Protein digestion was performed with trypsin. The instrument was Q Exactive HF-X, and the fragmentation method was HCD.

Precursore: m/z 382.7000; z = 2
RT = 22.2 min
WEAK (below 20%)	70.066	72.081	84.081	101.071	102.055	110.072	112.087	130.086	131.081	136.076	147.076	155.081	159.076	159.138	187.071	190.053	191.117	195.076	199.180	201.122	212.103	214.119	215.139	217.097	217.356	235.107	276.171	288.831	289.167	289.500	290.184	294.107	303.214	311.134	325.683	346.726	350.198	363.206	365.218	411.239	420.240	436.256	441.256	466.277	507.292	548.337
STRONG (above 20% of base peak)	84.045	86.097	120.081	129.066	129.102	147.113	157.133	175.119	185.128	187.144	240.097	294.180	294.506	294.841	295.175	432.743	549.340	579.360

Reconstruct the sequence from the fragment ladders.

For precursor m/z 382.7000 and charge 2+: neutral mass 763.385 Da.

y-ion series, C-terminus onward, starting at 19.018 (water plus a proton):
y1 147.113: +128.095 = K
y2 294.180: +147.067 = F
y3 365.218: +71.038 = A
y4 436.256: +71.038 = A
y5 507.292: +71.036 = A
Final y -> MH+: 257.10 = a gap that may be A + W, or E + Q (this step gives no order)

The steps fix <gap 257.10>AAAFK, where a mass stands for residues that they leave open.

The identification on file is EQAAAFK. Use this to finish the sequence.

EQ weighs 257.101, for the gap of 257.10.
Peptide mass: 763.386 Da (calculated).

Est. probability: 0.99
Ions assigned: {"y1": 147.113, "y2": 294.180, "y3": 365.218, "y4": 436.256, "y5": 507.292, "y1-18": 129.102, "y1-17": 130.086, "y2-18": 276.171, "b2-18": 240.097, "b3-18": 311.134, "a1": 102.055, "int(AAA)": 214.119, "Imm-E-18": 84.045, "Imm-K-17": 84.081, "Imm-Q": 101.071, "Imm-F": 120.081}